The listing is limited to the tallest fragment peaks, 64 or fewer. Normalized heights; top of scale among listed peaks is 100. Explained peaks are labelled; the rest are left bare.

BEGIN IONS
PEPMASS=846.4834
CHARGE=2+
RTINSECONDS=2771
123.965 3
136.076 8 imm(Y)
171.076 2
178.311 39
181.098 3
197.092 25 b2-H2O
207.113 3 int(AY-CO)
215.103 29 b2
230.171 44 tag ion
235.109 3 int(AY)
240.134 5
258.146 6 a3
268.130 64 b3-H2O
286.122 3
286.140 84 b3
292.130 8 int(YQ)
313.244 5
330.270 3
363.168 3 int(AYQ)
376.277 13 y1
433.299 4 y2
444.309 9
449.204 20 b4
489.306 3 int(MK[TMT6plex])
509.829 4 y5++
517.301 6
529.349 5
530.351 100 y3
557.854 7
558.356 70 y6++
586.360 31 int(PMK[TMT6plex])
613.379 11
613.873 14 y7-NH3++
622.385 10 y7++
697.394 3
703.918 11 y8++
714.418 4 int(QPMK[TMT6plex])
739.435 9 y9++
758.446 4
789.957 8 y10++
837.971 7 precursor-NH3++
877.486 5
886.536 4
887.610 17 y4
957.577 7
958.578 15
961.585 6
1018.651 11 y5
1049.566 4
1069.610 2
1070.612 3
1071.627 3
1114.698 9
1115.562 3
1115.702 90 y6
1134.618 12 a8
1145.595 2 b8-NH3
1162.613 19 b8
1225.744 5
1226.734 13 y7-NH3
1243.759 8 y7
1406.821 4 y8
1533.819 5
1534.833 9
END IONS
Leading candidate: [Acetyl]-ATAYQPMK[TMT6plex]PGK[TMT6plex] (0.99)
Modifications: acetylation on the N-terminus, a TMT 6/10/11-plex tag on K8 and a TMT 6/10/11-plex tag on K11 | Molecular formula: C71[13C]8H128N16[15N]2O20S | Error: +2.4 ppm | Explained intensity: 80% | Bonds covered: 10 of 10 | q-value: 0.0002

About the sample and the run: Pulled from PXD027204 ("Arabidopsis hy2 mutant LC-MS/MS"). Species sampled: Arabidopsis thaliana. Conditions of this sample: strain: Col-4; material: seedlings; genotype: wild type; medium: half-strength Murashige and Skoog, 1% sucrose, agar; fraction: 5. Proteins were cut into peptides with trypsin. The peptide ions were fragmented by HCD; the mass spectrometer was Orbitrap Fusion Lumos.